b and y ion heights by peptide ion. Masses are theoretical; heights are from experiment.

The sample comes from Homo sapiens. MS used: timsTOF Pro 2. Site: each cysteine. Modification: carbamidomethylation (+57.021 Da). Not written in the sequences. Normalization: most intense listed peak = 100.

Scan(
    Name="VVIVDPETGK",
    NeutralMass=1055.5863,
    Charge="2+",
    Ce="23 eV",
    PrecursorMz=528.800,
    moz=[199.144,312.228,411.297,526.324,531.277,646.304,745.373,752.419,853.467,858.457,957.525],
    height=[35,27,3,8,22,29,66,16,13,100,18],
    annotation=["b2","b3","b4","b5","y5","y6","y7","b7","b8","y8","y9"]
)

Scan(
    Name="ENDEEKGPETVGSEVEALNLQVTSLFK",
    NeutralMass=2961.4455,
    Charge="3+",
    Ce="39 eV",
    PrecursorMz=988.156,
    moz=[494.297,565.236,595.345,643.281,694.413,751.318,800.852,822.472,865.374,935.556,957.434,1014.456,1028.417,1049.599,1070.998,1135.027,1162.683,1184.561,1233.720],
    height=[51,95,50,65,91,100,76,18,47,51,63,75,32,66,59,41,67,43,70],
    annotation=["y4","b10(2+)","y5","b12(2+)","y6","b14(2+)","b15(2+)","y7","b16(2+)","y8","b18(2+)","b19(2+)","b9","y9","b20(2+)","b21(2+)","y10","b22(2+)","y11"]
)

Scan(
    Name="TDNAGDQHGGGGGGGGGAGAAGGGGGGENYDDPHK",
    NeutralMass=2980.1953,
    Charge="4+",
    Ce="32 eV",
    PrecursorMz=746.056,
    moz=[381.224,402.162,459.183,477.189,496.251,574.210,594.749,611.278,623.260,651.771,676.764,680.282,712.283,715.800,740.793,751.319,774.342,776.312,779.829,811.831,815.348,839.328,840.341,843.859,872.370,888.385,897.363,925.873,953.371,1017.427,1043.434,1074.449,1124.435,1131.470,1140.474,1188.492,1245.513,1302.535,1359.556,1423.558,1430.593],
    height=[100,36,36,49,25,58,43,99,38,51,58,77,40,50,55,58,25,37,53,40,27,23,44,24,26,22,27,22,25,15,25,34,27,30,52,43,38,8,26,29,14],
    annotation=["y3","b4","b5","b10(2+)","y4","b6","y11(2+)","y5","y12(2+)","y13(2+)","b17(2+)","y14(2+)","b18(2+)","y15(2+)","b19(2+)","y16(2+)","y6","b20(2+)","y17(2+)","b21(2+)","y18(2+)","b8","b22(2+)","y19(2+)","y20(2+)","y7","b24(2+)","b25(2+)","b10","y8","y26(2+)","y9","b13","y10","y28(2+)","y11","y12","y13","y14","b18","y15"]
)

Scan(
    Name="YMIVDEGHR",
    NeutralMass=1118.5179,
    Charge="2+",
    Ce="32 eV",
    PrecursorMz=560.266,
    moz=[295.111,369.199,408.195,498.242,613.269,622.291,712.337,808.355,825.421,956.462],
    height=[19,16,17,39,45,4,73,11,100,18],
    annotation=["b2","y3","b3","y4","y5","b5","y6","b7","y7","y8"]
)

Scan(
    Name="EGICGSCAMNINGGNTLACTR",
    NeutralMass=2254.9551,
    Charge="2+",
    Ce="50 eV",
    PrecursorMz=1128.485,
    moz=[276.167,436.197,507.234,517.208,620.318,721.366,764.270,835.307,835.409,892.431,949.452,966.348,1080.391,1193.475,1636.651],
    height=[66,54,67,100,62,42,65,48,41,53,48,68,27,31,27],
    annotation=["y2","y3","y4","b5","y5","y6","b7","b8","y7","y8","y9","b9","b10","b11","b16"]
)

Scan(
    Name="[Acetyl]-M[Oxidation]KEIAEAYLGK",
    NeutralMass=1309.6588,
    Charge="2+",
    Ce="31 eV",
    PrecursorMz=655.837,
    moz=[204.134,317.218,480.282,551.319,560.275,631.312,680.361,751.398,760.355,831.392,994.455,1107.539,1164.561],
    height=[40,25,62,100,27,40,20,93,22,44,26,35,21],
    annotation=["y2","y3","y4","y5","b4","b5","y6","y7","b6","b7","b8","b9","b10"]
)

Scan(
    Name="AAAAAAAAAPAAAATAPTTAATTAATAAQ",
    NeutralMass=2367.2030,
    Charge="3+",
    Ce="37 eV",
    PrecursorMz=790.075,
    moz=[214.119,285.156,289.151,356.193,390.198,427.230,461.235,498.267,532.273,569.304,633.320,640.341,734.368,737.394,805.405,808.431,876.442,879.468,950.505,977.490,1021.543,1122.590,1175.590,1193.627,1246.627],
    height=[67,48,43,55,44,63,40,100,40,38,51,67,32,60,44,32,34,52,20,46,30,25,31,24,39],
    annotation=["b3","b4","y3","b5","y4","b6","y5","b7","y6","b8","y7","b9","y8","b10","y9","b11","y10","b12","b13","y11","b14","b15","y13","b16","y14"]
)

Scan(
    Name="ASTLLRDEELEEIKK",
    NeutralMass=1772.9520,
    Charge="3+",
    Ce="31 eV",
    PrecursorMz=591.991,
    moz=[388.292,517.334,644.841,646.377,701.383,757.925,759.461,808.449,851.965,886.463],
    height=[57,61,44,92,66,98,88,100,84,28],
    annotation=["y3","y4","y10(2+)","y5","y11(2+)","y12(2+)","y6","y13(2+)","y14(2+)","b8"]
)

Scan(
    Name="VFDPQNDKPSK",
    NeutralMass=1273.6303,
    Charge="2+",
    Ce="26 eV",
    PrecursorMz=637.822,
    moz=[331.198,362.171,459.293,688.362,816.352,913.474,944.447,1028.501,1041.500],
    height=[66,100,77,83,34,35,29,18,39],
    annotation=["y3","b3","y4","y6","b7","y8","b8","y9","b9"]
)

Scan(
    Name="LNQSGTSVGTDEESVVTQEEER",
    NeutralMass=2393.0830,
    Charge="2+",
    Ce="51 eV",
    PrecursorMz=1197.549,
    moz=[433.204,443.225,562.247,690.305,791.353,890.421,945.464,989.490,1060.491,1076.522,1189.533,1205.564,1334.607,1449.634,1603.745,1607.703],
    height=[84,73,47,42,77,100,81,55,31,57,70,20,93,32,38,27],
    annotation=["y3","b4","y4","y5","y6","y7","b10","y8","b11","y9","b12","y10","y11","y12","b16","y14"]
)